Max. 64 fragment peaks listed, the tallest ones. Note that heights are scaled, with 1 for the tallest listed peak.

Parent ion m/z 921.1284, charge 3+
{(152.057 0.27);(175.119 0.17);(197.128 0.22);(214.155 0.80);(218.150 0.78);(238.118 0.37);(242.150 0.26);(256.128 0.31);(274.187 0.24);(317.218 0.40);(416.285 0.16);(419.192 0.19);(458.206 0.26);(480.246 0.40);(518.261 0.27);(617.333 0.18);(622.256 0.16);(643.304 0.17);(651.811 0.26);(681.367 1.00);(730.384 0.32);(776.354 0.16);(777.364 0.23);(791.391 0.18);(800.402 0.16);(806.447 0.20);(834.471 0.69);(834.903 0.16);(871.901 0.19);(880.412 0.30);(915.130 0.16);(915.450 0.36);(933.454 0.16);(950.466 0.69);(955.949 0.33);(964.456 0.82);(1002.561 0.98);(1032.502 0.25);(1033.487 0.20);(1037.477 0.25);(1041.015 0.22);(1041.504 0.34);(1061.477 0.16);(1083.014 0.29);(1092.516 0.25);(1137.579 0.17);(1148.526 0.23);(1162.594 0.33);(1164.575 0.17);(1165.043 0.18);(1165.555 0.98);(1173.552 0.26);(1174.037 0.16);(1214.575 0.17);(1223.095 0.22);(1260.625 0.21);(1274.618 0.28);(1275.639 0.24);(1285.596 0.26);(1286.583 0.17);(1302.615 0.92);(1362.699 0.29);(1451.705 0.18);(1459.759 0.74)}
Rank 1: QIPARDPGDSQHPSLC(+57.02)PAPGTYVVAK
Probability correct: 0.99
Theoretical neutral mass: 2760.3653 Da; Precursor mass error: -0.7 ppm; Bond coverage: 13 of 25; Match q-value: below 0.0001; Protein: Poly(3-hydroxyalkanoate) polymerase (phaC, Q5LTW8); Order taken from the database: Q1-I2, P3-D6, P7-D9, S10-Q11, S14-L15, P17-A18, P19-G20, T21-Y22, A25-K26
Fragment matches:
b6: 681.367
y10: 1002.561
b11: 1165.555
b12: 1302.615
b18^2+: 964.456
a2: 214.155
y2: 218.150
y14: 1459.759
b9: 950.466
y8: 834.471
y3: 317.218
int PGT-18: 238.118
p-17^3+: 915.450
b20^2+: 1041.504
y11: 1162.594
b18-17^2+: 955.949
y14^2+: 730.384
int PGT: 256.128
b16^2+: 880.412
y13: 1362.699
b21-18^2+: 1083.014
a12: 1274.618
int PGTYV: 518.261
b22^2+: 1173.552
b12^2+: 651.811
b12-17: 1285.596
b2: 242.150
int PSLC(+57.02): 458.206
b11-17: 1148.526
b23^2+: 1223.095
y20^2+: 1041.015
y24^2+: 1260.625
int PGTY: 419.192
b16-17^2+: 871.901
b22-17^2+: 1165.043
int PGTYVV: 617.333
b15-18^2+: 791.391
b12-17^2+: 643.304
b23-17^2+: 1214.575
p-18^3+: 915.130
int PGDSQH: 622.256
b15^2+: 800.402
y4: 416.285

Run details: Organisms in this study: Alteromonas macleodii and Ruegeria pomeroyi DSS-3. Conditions of this sample: strain: DSS-3; material: cells; medium: glucose + acetate. The protease used was trypsin. Tandem mass spectra were obtained on Orbitrap Fusion.